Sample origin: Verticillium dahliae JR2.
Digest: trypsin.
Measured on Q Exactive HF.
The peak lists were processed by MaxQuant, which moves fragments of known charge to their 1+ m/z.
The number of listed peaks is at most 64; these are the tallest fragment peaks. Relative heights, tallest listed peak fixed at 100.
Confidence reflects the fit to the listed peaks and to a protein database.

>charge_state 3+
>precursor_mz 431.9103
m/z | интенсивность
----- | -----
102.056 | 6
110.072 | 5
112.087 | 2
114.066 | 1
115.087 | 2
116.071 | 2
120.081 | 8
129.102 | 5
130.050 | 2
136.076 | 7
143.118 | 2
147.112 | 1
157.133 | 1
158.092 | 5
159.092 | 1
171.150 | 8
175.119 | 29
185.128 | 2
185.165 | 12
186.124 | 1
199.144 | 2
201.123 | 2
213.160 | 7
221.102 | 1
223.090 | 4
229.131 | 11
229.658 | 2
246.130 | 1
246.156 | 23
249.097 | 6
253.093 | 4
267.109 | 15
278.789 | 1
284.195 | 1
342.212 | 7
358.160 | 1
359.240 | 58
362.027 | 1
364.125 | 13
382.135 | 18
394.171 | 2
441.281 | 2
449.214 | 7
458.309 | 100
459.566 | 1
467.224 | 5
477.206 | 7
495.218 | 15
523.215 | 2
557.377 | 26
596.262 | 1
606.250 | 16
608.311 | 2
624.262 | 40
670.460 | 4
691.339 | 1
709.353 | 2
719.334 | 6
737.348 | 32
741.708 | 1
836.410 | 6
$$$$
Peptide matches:
1. EHDIELVVLAR | 99%
PTMs: none
Formula: C57H96N16O18
Share of listed intensity explained: 89%
Backbone bonds with an ion: 9 of 10
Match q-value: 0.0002
Taxon: Verticillium dahliae
Precursor neutral mass: 1292.709 Da
Stretches of unproven order: E1-H2
Ions assigned:
m/z 458.309: y4
m/z 359.240: y3
m/z 624.262: b5
m/z 737.348: b6
m/z 175.119: y1
m/z 557.377: y5
m/z 246.156: y2
m/z 382.135: b3
m/z 606.250: b5-H2O
m/z 495.218: b4
m/z 267.109: b2
m/z 364.125: b3-H2O
m/z 185.165: int(LV-CO)
m/z 229.131: y2-NH3
m/z 171.150: int(VV-CO)
m/z 477.206: b4-H2O
m/z 342.212: y3-NH3
m/z 213.160: int(LV)
m/z 249.097: b2-H2O
m/z 719.334: b6-H2O
m/z 102.056: a1
m/z 836.410: b7
m/z 110.072: Imm-H
m/z 158.092: y1-NH3
m/z 467.224: a4
m/z 670.460: y6
m/z 253.093: int(HD)
m/z 199.144: int(VV)
m/z 185.128: int(LA)
m/z 441.281: y4-NH3
m/z 229.658: y4++
m/z 709.353: a6
m/z 112.087: Imm-R-NH3
m/z 157.133: int(LA-CO)
m/z 358.160: int(DIE)
m/z 284.195: int(VLA)